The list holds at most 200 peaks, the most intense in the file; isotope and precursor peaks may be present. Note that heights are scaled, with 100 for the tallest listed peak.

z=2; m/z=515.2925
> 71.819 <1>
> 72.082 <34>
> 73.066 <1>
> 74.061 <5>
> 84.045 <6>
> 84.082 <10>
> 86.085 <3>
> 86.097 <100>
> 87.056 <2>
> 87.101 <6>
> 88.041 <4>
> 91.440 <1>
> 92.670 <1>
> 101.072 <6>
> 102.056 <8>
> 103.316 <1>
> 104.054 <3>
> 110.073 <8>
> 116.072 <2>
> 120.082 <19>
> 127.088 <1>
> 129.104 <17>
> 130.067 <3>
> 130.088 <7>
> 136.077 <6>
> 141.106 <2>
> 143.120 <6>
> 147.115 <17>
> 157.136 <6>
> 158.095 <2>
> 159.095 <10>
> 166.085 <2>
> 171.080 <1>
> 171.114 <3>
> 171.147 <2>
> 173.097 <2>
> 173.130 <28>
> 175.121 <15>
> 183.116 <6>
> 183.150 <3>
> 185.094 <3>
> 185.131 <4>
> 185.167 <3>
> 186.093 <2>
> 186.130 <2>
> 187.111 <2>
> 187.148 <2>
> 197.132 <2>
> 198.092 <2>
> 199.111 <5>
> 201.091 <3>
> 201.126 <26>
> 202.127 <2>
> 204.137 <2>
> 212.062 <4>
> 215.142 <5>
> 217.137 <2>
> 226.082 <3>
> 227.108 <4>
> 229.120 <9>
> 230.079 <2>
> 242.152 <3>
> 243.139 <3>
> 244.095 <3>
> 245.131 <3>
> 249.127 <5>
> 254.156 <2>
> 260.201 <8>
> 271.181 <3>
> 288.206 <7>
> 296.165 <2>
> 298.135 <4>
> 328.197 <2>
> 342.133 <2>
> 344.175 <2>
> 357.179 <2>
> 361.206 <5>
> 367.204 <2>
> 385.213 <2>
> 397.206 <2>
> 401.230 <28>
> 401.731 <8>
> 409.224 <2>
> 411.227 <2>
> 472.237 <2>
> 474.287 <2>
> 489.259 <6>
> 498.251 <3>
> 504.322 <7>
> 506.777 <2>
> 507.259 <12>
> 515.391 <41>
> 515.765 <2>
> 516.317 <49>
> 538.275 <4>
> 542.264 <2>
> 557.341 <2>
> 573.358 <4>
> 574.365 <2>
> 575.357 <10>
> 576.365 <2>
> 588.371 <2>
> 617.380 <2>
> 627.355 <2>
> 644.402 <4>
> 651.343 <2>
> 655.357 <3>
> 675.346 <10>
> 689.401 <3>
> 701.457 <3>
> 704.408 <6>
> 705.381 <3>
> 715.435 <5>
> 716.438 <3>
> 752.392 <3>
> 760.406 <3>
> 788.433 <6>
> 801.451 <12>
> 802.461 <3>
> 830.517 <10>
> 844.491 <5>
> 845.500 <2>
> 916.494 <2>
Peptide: LDPEAPFLK
Confidence: firm, 99%
Modified residues: none | Monoisotopic mass: 1028.5542 Da | Intensity explained: 40% | Bond coverage: 7 of 8 | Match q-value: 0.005 | Precursor neutral mass: 1028.570 Da | Termini: one end was not made by the enzyme | Stretches of unproven order: P6-F7
Peak annotations: 147.115: y1 +K, 260.201: y2 +L, 504.322: y4 +PF, 575.357: y5 +A, 704.408: y6 +E, 801.451: y7 +P, 401.230: y7++, 916.494: y8 +D, 229.120: b2 +LD, 129.104: y1-H2O, 130.088: y1-NH3, 201.126: a2, 506.777: parent-NH3++, 342.133: DPE internal, 542.264: PEAPF internal, 84.045: E-H2O immonium, 84.082: K-NH3 immonium, 86.097: L/I immonium, 88.041: D immonium, 102.056: E immonium, 120.082: F immonium, 87.101: L/I immonium iso1, 401.731: y7++ iso1, 576.365: y5 iso1, 802.461: y7 iso1

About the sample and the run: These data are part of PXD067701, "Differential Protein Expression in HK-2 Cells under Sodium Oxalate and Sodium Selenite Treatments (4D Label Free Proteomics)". Material from Homo sapiens was analysed. The sample: strain: HK-2; material: cells. Digest: trypsin. MS instrument: Q Exactive | fragmentation: HCD.